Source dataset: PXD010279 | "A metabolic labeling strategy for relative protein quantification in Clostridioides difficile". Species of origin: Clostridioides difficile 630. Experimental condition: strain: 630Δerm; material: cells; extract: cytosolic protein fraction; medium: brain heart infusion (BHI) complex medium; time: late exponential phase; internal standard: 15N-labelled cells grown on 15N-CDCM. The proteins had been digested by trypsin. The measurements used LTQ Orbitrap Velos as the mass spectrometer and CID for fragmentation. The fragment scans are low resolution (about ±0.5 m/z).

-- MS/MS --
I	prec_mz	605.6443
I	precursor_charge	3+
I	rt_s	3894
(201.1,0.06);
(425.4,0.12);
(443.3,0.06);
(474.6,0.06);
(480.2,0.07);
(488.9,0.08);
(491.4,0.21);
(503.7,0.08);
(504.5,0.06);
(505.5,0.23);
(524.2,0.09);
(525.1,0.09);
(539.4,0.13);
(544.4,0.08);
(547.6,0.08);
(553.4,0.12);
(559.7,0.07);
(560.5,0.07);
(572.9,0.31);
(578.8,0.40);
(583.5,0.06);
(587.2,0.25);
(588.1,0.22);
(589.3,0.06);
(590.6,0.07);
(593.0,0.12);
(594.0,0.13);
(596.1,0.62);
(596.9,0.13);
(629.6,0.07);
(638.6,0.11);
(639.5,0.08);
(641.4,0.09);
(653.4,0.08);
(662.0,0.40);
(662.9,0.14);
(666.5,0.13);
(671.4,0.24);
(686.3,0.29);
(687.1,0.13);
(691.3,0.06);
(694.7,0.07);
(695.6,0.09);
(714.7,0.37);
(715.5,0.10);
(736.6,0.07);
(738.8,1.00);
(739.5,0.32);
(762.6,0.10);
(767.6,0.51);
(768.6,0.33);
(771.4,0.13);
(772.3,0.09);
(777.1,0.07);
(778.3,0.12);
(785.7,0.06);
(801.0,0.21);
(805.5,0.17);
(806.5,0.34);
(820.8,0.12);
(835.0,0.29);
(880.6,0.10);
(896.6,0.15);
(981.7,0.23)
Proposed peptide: TIEVDIPAGIDDGQMIK (very high)
Modified residues: none
Calculated monoisotopic mass: 1813.9132 Da
Error: -1.2 ppm
Intensity explained: 23%
Bonds covered: 12 of 16
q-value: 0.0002
Protein's organism: Clostridioides difficile
Neutral mass: 1813.911 Da
Annotated peaks:
425.4 b4-18
443.3 b4
488.9 y9^2
505.5 b10^2
524.2 y10^2
572.9 y11^2
629.6 y12^2
653.4 b6-18
671.4 b6
691.3 y6
736.6 y14^2
778.3 b15^2
801.0 y15^2
806.5 y7
835.0 b16^2
896.6 b9